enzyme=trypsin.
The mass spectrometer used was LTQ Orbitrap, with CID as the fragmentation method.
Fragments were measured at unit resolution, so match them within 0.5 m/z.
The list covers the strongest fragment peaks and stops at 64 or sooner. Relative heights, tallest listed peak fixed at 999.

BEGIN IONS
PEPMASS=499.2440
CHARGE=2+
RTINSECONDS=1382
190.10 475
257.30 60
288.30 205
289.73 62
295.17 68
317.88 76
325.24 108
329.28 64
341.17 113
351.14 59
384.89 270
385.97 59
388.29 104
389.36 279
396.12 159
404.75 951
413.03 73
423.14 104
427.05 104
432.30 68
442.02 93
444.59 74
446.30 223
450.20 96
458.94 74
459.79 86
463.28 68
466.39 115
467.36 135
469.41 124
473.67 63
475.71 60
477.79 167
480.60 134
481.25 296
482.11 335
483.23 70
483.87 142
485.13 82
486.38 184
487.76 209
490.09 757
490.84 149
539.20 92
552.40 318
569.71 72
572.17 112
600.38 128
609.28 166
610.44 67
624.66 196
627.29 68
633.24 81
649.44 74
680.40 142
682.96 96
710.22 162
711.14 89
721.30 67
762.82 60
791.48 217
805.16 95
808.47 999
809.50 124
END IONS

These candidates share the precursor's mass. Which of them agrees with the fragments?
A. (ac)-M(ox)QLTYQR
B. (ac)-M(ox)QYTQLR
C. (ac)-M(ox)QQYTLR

C - (ac)-M(ox)QQYTLR.

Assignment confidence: near certain, 98%
Peak identities: y2 +LR = 288.30; y3 +T = 389.36; y4 +Y = 552.40; y5 +Q = 680.40; y6 +Q = 808.47; y6++ = 404.75; b1 +(ac)-M(ox) = 190.10; b3 +QQ = 446.30; b4 +Y = 609.28; b5 +T = 710.22; y6-NH3 = 791.48; precursor-H2O++ = 490.09; b4 isotope = 610.44; b5 isotope = 711.14; y6 isotope = 809.50